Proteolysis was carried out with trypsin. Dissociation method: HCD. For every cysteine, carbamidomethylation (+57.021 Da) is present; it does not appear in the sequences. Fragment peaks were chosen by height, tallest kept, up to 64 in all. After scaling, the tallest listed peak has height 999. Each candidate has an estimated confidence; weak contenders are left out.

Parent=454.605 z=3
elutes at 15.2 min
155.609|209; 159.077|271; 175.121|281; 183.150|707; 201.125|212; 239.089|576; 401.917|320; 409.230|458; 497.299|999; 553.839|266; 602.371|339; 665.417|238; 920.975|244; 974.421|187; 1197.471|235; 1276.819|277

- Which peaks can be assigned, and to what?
  175.12 y1; 409.23 y3; 665.42 y5; 497.30 y9^2; 553.84 y10^2; 602.37 y11^2; 401.92 y11^3; 159.08 b2; 201.13 internal IS

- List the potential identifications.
  SAPISAGIKKPHR
Probability correct: 99%